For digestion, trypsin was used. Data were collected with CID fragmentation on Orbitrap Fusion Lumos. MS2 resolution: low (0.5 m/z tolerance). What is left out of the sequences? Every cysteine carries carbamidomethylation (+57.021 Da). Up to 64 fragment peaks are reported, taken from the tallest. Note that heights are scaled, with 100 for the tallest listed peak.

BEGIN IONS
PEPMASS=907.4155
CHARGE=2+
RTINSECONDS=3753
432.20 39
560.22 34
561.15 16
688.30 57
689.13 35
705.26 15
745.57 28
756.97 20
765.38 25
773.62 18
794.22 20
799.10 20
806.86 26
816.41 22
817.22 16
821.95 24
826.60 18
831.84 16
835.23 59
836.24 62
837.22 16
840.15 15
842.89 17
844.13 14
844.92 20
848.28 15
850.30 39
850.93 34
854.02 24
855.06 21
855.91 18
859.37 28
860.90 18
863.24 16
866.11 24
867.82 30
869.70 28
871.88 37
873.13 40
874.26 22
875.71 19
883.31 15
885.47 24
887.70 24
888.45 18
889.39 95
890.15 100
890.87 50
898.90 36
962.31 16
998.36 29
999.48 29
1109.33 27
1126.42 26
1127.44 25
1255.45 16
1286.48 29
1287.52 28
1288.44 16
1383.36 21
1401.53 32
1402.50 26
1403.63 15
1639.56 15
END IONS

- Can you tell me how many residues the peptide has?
  Its length is 15 residues.

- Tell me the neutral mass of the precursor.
  Result 1812.816 Da; calc: (m/z − 1.00728) × 2.

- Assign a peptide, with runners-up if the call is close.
  NGLQDCQYFQQGSIR
P(correct): 0.99

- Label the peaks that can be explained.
  y4 at 432.20, y5 at 560.22, y5 isotope at 561.15, y6 at 688.30, y12^2+ at 765.38, y13^2+ at 821.95, y7 at 835.23, y14^2+ at 850.30, b8-NH3 at 962.31, y8 at 998.36, b9-NH3 at 1109.33, b9 or y9 at 1126.42, y10 at 1286.48, y10 isotope at 1287.52, y11 at 1401.53, y11 isotope at 1402.50, b14 at 1639.56

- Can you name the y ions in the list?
  y4, y5, y6, y7, y8, y10, y11, y12, y13 and y14.